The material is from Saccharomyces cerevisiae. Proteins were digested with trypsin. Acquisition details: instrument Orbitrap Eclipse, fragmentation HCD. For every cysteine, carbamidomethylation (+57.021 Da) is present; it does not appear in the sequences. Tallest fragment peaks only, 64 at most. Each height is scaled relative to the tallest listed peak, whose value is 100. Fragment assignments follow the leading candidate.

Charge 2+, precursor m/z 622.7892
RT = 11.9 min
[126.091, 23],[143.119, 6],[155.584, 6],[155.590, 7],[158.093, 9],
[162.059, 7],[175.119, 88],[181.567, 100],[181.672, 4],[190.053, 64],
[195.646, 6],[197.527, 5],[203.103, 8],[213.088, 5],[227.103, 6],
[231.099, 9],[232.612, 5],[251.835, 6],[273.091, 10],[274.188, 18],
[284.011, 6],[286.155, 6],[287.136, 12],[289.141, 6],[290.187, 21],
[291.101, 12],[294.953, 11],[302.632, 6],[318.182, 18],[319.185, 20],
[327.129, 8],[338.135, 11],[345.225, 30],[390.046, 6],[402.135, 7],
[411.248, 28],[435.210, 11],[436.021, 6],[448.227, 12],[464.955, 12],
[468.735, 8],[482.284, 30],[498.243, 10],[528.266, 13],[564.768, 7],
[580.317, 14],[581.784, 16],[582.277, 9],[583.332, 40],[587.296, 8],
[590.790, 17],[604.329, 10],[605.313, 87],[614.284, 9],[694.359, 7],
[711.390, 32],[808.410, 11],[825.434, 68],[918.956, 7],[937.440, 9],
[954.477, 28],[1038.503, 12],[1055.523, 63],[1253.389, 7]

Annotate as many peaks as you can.
y1-17 = 158.093 | a1 = 162.059 | y1 = 175.119 | b1 = 190.053 | int. TE-28 = 203.103 | int. TE-18 = 213.088 | b2-64 = 227.103 | int. TE = 231.099 | b2-18 = 273.091 | y2 = 274.188 | b2 = 291.101 | b3-18 = 402.135 | y3 = 411.248 | y8-18^2 = 468.735 | y4 = 482.284 | y9^2 = 528.266 | y5 = 583.332 | p-64^2 = 590.790 | y6-17 = 694.359 | y6 = 711.390 | y7-17 = 808.410 | y7 = 825.434 | y8 = 954.477 | y9-17 = 1038.503 | y9 = 1055.523

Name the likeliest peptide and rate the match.
[+42.0106]-M[+15.9949]TENQTAHVR (99%)

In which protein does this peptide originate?
20S-pre-rRNA D-site endonuclease NOB1 (NOB1, Q08444), residues 1 to 10.

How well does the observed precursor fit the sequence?
Expected m/z 622.7880; deviation +1.9 ppm.

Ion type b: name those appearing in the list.
b1 and b2.